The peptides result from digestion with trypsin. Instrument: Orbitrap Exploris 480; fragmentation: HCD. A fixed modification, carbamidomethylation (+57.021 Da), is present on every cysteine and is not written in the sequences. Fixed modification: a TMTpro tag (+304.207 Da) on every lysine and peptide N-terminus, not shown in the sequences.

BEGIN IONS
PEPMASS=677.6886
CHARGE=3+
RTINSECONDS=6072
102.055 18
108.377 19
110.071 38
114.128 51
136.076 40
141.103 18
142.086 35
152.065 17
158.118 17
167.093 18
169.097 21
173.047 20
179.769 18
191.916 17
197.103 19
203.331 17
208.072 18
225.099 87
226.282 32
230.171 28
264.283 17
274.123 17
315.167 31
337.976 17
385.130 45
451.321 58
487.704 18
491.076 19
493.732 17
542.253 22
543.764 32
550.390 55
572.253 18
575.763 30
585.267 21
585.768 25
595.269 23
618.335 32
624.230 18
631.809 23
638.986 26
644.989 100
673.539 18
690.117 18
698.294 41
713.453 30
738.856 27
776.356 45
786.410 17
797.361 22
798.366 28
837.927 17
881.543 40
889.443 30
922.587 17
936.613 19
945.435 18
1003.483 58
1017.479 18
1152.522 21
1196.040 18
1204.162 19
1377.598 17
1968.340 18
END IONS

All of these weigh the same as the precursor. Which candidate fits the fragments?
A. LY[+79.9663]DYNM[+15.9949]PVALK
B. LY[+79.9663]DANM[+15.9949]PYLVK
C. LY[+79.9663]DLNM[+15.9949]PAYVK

Final answer: C, LY[+79.9663]DLNM[+15.9949]PAYVK.

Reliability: firm, 99%
Peak labels:
136.076: immonium Y
451.321: y1
550.390: y2
713.453: y3
776.356: b3
881.543: y5
889.443: b4
1003.483: b5